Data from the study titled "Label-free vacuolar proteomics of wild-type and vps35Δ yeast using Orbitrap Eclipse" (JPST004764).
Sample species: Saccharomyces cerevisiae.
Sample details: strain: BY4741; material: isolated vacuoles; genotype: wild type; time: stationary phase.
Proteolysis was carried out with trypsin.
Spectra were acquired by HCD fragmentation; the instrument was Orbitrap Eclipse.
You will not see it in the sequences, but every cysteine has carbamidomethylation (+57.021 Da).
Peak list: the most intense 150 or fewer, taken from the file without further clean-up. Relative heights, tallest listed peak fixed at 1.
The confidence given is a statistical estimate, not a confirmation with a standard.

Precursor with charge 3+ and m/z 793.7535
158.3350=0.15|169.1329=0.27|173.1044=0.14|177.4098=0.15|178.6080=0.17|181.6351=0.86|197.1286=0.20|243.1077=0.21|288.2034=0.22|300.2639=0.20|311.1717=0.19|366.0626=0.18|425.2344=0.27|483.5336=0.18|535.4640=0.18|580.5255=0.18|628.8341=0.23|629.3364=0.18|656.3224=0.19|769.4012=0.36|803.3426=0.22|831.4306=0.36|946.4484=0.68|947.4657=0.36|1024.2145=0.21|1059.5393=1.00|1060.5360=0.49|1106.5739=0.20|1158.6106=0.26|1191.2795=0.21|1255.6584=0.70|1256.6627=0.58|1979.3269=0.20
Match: QLDLADLLQNPVLDNQTAELR (prob. 90%)
Formula: C102H171N29O36
Calculated mass: 2378.2442 Da
Precursor error: -2.3 ppm
Matched intensity: 61%
Bonds covered: 8 of 20
Protein: Tricalbin-3 (TCB3, Q03640)
Position in protein: 580-600
Termini: one end was not made by the enzyme
Order not fixed by the main ion series: Q1-D6, L8-N10, N15-E19, L20-R21
Assignments: {"169.1329": "internal-PV-CO", "197.1286": "internal-PV", "243.1077": "internal-QN", "288.2034": "y2", "311.1717": "internal-NPV", "425.2344": "internal-PVLD", "656.3224": "b6", "769.4012": "b7", "831.4306": "y7", "946.4484": "y8", "1059.5393": "y9", "1060.5360": "y9 isotope", "1106.5739": "b10-H2O", "1158.6106": "y10", "1255.6584": "y11", "1256.6627": "y11 isotope"}